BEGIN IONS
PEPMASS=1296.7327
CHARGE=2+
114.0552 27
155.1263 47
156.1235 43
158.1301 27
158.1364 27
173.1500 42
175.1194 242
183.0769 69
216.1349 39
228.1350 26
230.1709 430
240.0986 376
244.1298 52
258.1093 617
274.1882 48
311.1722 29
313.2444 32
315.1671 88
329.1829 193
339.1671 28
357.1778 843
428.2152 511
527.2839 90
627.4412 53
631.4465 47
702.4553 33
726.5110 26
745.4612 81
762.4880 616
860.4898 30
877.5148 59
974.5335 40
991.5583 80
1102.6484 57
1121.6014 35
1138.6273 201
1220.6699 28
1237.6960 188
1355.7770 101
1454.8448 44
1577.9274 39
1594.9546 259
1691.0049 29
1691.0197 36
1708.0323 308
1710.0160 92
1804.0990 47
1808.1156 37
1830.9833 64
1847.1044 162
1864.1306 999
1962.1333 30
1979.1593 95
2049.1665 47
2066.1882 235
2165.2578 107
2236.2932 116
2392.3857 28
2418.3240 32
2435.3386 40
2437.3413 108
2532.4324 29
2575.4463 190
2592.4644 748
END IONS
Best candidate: (ac)-ASGVAVSDGVIK(tmt)VFNDMK(tmt)VR, 0.99
Mods: acetylation on the N-terminus, a TMT 6/10/11-plex tag on K12 and a TMT 6/10/11-plex tag on K18 | Calculated monoisotopic mass: 2591.4511 Da | Bond coverage: 18 of 19 | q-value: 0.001 | Protein: Cofilin-1 (CFL1, P23528) | Taxon: Homo sapiens | Measured neutral mass: 2591.451 Da | Residues whose order the peaks leave open: G9-V10
Marked peaks:
m/z 114.06: b1
m/z 175.12: y1
m/z 183.08: b2-H2O
m/z 228.14: internal GVA
m/z 230.17: tag ion
m/z 240.10: b3-H2O
m/z 244.13: internal SGV
m/z 258.11: b3
m/z 274.19: y2
m/z 315.17: internal SGVA
m/z 329.18: a4
m/z 339.17: b4-H2O
m/z 357.18: b4
m/z 428.22: b5
m/z 527.28: b6
m/z 627.44: internal GVIK(tmt)
m/z 631.45: y3
m/z 745.46: y4-NH3
m/z 762.49: y4
m/z 860.49: y5-NH3
m/z 877.51: y5
m/z 974.53: y6-NH3
m/z 991.56: y6
m/z 1121.60: y7-NH3
m/z 1138.63: y7
m/z 1220.67: y8-NH3
m/z 1237.70: y8
m/z 1355.78: b12
m/z 1454.84: b13
m/z 1577.93: y9-NH3
m/z 1594.95: y9
m/z 1691.00: y10-NH3
m/z 1708.03: y10
m/z 1830.98: b16
m/z 1847.10: y12-NH3
m/z 1864.13: y12
m/z 1962.13: y13-NH3
m/z 1979.16: y13
m/z 2049.17: y14-NH3
m/z 2066.19: y14
m/z 2165.26: y15
m/z 2236.29: y16
m/z 2392.39: y18
m/z 2592.46: precursor

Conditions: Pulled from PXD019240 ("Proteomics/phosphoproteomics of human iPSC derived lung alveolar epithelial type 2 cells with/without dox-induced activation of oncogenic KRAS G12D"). The biological source of the sample is Homo sapiens. Sample conditions: strain: iPSC line with NKX2-1 GFP and SFTPC tdTomato reporters; material: iPSC-derived alveolar epithelial type 2 cells; genotype: doxycycline-inducible KRAS G12D in AAVS1; extract: whole proteome; tmt mix: doxycycline vs vehicle. Enzyme used for proteolysis: trypsin. Acquired on Q Exactive HF-X. Where isotope peaks gave a fragment's charge, it was converted to its singly charged m/z.